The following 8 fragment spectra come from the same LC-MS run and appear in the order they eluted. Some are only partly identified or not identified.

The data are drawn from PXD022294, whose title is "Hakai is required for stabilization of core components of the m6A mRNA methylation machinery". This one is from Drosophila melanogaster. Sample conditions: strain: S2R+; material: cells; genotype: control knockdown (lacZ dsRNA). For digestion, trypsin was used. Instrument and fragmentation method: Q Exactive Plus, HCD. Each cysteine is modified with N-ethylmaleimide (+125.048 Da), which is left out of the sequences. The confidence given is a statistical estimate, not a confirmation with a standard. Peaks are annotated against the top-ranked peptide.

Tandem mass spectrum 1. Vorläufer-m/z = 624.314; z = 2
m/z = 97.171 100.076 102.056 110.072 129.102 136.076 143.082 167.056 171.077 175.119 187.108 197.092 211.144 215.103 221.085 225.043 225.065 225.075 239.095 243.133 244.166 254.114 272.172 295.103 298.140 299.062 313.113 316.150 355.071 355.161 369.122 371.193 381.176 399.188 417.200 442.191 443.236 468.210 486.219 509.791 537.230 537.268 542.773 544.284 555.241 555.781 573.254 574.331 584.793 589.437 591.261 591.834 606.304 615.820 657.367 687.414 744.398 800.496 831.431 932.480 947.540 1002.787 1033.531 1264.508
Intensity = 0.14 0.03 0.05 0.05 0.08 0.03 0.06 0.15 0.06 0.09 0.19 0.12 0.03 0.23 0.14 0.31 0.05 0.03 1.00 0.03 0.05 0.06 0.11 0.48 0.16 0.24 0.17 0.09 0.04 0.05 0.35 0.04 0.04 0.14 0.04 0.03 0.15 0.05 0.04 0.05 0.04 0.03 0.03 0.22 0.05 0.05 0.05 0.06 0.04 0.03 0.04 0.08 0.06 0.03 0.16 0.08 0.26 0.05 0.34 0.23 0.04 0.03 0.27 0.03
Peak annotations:
175.119 → y1 +R
272.172 → y2 +P
443.236 → y4 +GN
544.284 → y5 +T
657.367 → y6 +L
744.398 → y7 +S
831.431 → y8 +S
932.480 → y9 +T
1033.531 → y10 +T
215.103 → b2 +(+26.02)-TS
316.150 → b3 +T
417.200 → b4 +T
591.261 → b6 +SS
197.092 → b2-H2O
298.140 → b3-H2O
399.188 → b4-H2O
486.219 → b5-H2O
573.254 → b6-H2O
100.076 → a1
187.108 → a2
Interpretation: (+26.02)-TSTTSSLTGNPR
P(correct): 0.85
Mods: an acetaldehyde adduct on the N-terminus; Theoretical neutral mass: 1246.6153 Da; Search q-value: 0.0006; Measured neutral mass: 1246.613 Da

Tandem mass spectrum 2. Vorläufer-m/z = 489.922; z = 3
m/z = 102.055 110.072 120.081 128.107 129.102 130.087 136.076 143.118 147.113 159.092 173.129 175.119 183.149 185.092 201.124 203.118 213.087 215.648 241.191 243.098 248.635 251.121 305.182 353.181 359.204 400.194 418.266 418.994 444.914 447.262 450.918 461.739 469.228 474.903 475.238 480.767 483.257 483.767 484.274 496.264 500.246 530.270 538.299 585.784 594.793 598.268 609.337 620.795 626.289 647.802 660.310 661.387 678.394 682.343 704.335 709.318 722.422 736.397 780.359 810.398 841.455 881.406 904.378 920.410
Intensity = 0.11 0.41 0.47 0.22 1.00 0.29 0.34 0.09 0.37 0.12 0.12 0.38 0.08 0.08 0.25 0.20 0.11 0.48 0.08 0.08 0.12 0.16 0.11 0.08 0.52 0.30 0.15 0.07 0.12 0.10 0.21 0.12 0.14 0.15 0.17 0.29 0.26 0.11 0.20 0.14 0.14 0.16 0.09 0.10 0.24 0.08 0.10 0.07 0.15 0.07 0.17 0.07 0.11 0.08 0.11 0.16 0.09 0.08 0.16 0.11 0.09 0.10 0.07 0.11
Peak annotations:
147.113 → y1 +K
678.394 → y5
841.455 → y6 +Y
400.194 → b3 +RDQ
626.289 → b5 +PE
904.378 → b7 +YD
129.102 → y1-H2O
130.087 → y1-NH3
102.055 → E immonium
120.081 → F immonium
136.076 → Y immonium
Interpretation: RDQPEYDIFRK at M+1
P(correct): 0.60
Measured neutral mass: 1466.744 Da (M+1 peak)

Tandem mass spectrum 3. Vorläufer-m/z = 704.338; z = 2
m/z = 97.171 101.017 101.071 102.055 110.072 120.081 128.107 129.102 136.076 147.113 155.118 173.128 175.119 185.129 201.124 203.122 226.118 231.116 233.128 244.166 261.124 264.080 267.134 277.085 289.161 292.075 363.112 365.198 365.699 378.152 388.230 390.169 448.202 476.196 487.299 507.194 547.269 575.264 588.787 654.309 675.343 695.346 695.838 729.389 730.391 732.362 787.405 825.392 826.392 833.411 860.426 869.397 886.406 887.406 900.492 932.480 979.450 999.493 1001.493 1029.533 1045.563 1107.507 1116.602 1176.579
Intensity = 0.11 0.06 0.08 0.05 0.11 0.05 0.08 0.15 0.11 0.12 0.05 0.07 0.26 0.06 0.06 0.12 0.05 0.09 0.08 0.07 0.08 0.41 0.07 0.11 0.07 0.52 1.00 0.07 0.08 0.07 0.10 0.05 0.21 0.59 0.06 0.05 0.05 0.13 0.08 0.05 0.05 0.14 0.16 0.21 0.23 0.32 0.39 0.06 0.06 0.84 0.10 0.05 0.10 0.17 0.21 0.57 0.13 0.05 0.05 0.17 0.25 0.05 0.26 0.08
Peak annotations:
175.119 → y1 +R
289.161 → y2 +N
388.230 → y3 +V
487.299 → y4 +V
730.391 → y6 +NE
365.699 → y6^2
787.405 → y7 +G
900.492 → y8 +L
1029.533 → y9 +E
588.787 → y10^2 +M(+15.99)
654.309 → y11^2 +M
231.116 → b2 +VM
378.152 → b3 +M(+15.99)
507.194 → b4 +E
203.122 → a2
390.169 → M(+15.99)EL internal
102.055 → E immonium
Interpretation: VMM(+15.99)ELGNEVVNR at M+1
P(correct): 0.90
Mods: oxidation on M3; Theoretical neutral mass: 1405.6694 Da; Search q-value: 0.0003; Measured neutral mass: 1406.661 Da (M+1 peak)

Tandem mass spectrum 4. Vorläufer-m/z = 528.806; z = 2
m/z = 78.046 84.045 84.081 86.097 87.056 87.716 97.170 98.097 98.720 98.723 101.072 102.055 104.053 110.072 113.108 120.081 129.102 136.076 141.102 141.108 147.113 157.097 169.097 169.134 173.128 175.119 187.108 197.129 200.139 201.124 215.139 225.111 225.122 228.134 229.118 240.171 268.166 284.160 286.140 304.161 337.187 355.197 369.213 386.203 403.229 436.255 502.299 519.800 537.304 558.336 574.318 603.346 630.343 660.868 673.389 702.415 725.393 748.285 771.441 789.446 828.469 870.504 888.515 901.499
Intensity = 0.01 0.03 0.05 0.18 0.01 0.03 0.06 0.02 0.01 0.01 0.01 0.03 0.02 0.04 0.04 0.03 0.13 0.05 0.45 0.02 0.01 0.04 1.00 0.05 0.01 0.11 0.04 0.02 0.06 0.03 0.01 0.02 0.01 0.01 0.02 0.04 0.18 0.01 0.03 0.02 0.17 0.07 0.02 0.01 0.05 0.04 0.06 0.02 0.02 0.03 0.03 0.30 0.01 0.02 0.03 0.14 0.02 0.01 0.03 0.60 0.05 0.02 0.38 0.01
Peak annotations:
175.119 → y1 +R
304.161 → y2 +E
403.229 → y3 +V
502.299 → y4 +V
603.346 → y5 +T
702.415 → y6 +V
789.446 → y7 +S
888.515 → y8 +V
169.097 → b2 +(+26.02)-AA
268.166 → b3 +V
355.197 → b4 +S
386.203 → y3-NH3
771.441 → y7-H2O
870.504 → y8-H2O
337.187 → b4-H2O
436.255 → b5-H2O
537.304 → b6-H2O
141.102 → a2
240.171 → a3
519.800 → prec-H2O^2
173.128 → VT-CO internal
187.108 → VS internal
201.124 → VT internal
229.118 → VE internal
84.045 → E-H2O immonium
102.055 → E immonium
Interpretation: (+26.02)-AAVSVTVVER
P(correct): 0.85
Mods: an acetaldehyde adduct on the N-terminus; Theoretical neutral mass: 1055.5975 Da; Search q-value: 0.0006; Measured neutral mass: 1055.597 Da

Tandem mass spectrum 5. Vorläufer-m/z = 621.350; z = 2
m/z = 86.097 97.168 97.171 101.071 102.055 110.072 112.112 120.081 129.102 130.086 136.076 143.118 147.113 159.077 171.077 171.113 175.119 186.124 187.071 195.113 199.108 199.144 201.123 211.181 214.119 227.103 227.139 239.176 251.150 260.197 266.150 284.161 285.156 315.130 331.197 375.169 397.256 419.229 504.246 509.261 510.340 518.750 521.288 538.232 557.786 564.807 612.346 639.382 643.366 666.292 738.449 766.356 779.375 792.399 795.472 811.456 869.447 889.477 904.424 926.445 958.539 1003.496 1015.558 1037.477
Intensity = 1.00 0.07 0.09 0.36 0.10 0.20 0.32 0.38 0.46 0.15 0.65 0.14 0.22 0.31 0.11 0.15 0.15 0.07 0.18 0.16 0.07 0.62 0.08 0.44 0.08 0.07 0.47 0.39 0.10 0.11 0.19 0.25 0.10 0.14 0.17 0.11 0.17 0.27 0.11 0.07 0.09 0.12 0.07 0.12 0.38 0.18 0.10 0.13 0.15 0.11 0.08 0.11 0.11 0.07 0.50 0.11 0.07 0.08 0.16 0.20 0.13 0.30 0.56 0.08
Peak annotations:
147.113 → y1 +K
260.197 → y2 +L
397.256 → y3 +H
510.340 → y4 +L
639.382 → y5 +E
738.449 → y6 +V
795.472 → y7 +G
958.539 → y8 +Y
1015.558 → y9 +G
227.139 → b2 +(+26.02)-LS
284.161 → b3 +G
504.246 → b5 +YG
129.102 → y1-H2O
130.086 → y1-NH3
266.150 → b3-H2O
112.112 → a1
199.144 → a2
612.346 → prec-H2O^2
251.150 → LH internal
86.097 → L/I immonium
102.055 → E immonium
110.072 → H immonium
136.076 → Y immonium
Interpretation: (+26.02)-LSGYGVELHLK
P(correct): 0.30
Measured neutral mass: 1240.685 Da

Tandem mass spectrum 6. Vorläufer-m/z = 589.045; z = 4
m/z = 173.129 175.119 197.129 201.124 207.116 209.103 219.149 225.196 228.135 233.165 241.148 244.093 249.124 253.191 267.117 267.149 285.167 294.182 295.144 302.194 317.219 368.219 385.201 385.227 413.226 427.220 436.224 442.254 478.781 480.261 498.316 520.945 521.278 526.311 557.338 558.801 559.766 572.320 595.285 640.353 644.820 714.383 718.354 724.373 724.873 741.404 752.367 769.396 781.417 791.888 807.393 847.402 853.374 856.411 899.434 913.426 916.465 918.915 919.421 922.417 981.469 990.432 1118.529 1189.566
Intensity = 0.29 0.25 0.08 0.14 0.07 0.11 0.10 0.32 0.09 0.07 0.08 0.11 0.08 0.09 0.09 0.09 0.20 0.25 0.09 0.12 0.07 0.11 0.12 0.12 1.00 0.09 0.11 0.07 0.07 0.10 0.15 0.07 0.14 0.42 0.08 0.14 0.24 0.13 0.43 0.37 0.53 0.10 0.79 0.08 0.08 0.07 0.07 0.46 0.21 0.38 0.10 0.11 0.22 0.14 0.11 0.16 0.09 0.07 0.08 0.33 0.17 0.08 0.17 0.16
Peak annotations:
294.182 → y2 +FK
480.261 → y3 +W
853.374 → y6 +DEE
981.469 → y7 +K
1118.529 → y8 +H
559.766 → y8^2
1189.566 → y9 +A
595.285 → y9^2
644.820 → y10^2 +V
718.354 → y11^2 +F
791.888 → y12^2 +F
856.411 → y13^2 +E
913.426 → y14^2 +N
285.167 → b2 +RQ
413.226 → b3 +Q
207.116 → b3^2
526.311 → b4 +L
640.353 → b5 +N
769.396 → b6 +E
385.201 → b6^2
916.465 → b7 +F
847.402 → y13-H2O^2
752.367 → b6-NH3
899.434 → b7-NH3
385.227 → a3
498.316 → a4
741.404 → a6
209.103 → AH internal
228.135 → LN internal
244.093 → NE internal
267.149 → FF-CO internal
295.144 → FF internal
Interpretation: RQQLNEFFVAHKDEEWFK at M+2
P(correct): 0.99
Mods: none; Theoretical neutral mass: 2350.1495 Da; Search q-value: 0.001; Measured neutral mass: 2352.151 Da (M+2 peak)

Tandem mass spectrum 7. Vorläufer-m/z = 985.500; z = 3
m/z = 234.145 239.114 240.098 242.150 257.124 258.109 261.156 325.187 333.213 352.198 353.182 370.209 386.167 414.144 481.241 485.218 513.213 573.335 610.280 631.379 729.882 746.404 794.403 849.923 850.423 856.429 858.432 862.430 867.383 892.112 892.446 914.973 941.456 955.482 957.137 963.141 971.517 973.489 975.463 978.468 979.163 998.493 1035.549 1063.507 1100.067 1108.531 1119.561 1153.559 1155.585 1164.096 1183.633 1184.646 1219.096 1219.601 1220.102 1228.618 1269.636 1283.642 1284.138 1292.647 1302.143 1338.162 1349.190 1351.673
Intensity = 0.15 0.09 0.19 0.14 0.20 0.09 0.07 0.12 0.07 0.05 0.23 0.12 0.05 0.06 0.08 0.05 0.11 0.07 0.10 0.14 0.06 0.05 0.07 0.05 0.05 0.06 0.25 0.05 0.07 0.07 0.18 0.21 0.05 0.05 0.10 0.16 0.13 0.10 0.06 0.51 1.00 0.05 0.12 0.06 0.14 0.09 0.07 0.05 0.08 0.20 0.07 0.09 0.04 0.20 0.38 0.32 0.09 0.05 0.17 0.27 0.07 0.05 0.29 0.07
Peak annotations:
234.145 → y2 +SK
333.213 → y3 +V
631.379 → y6 +ANL
746.404 → y7 +D
729.882 → y13^2
794.403 → y14^2 +E
858.432 → y15^2 +Q
914.973 → y16^2 +I
971.517 → y17^2 +L
1035.549 → y18^2 +Q
1100.067 → y19^2 +E
1164.096 → y20^2 +Q
1228.618 → y21^2 +E
1292.647 → y22^2 +Q
1349.190 → y23^2 +I
257.124 → b2 +QQ
370.209 → b3 +I
849.923 → y15-NH3^2
1155.585 → y20-NH3^2
1219.601 → y21-H2O^2
1220.102 → y21-NH3^2
1283.642 → y22-H2O^2
1284.138 → y22-NH3^2
239.114 → b2-H2O
240.098 → b2-NH3
352.198 → b3-H2O
353.182 → b3-NH3
481.241 → b4-NH3
610.280 → b5-NH3
867.383 → b7-NH3
1108.531 → b9-NH3
975.463 → b16-NH3^2
1153.559 → b19-NH3^2
1302.143 → b22-H2O^2
1351.673 → b23-H2O^2
979.163 → prec-H2O^3
242.150 → QI internal
258.109 → QE internal
386.167 → QEQ internal
850.423 → y15-NH3^2+i
Interpretation: QQIQEQEQLIQERDAELQDANLVSK at M+1
P(correct): 0.99
Mods: none; Theoretical neutral mass: 2952.4789 Da; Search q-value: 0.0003; Measured neutral mass: 2953.478 Da (M+1 peak)

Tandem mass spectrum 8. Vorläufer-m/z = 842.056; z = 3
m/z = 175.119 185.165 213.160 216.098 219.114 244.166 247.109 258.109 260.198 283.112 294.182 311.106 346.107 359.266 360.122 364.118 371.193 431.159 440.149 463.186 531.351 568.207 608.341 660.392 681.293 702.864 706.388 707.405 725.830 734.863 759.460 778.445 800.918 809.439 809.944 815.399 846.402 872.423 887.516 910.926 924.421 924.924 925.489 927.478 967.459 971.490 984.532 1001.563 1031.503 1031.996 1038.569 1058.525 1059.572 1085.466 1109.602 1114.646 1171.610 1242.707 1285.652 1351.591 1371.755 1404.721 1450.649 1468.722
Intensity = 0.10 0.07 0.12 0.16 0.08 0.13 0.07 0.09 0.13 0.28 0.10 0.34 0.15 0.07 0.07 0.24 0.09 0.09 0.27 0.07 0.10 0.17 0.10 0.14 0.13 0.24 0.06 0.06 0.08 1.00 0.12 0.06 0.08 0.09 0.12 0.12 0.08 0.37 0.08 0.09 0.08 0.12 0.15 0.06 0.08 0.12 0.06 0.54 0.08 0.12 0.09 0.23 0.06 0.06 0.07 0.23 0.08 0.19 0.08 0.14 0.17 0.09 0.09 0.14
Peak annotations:
294.182 → y2 +FK
1351.591 → y11
1450.649 → y12 +V
725.830 → y12^2
846.402 → y14^2 +QI
910.926 → y15^2 +E
967.459 → y16^2 +L
1031.503 → y17^2 +Q
364.118 → b3 +DTM(+15.99)
463.186 → b4 +V
346.107 → b3-H2O
1031.996 → y17^2+i
Interpretation: DTM(+15.99)VQLEQIVGQNM(+31.99)NMNHVFK
P(correct): 0.20
Could also be: DTM(+15.99)VQLEQIVGQNMNM(+31.99)NHVFK (prob. 0.20)
The doubt is over which residue is modified.
Measured neutral mass: 2523.146 Da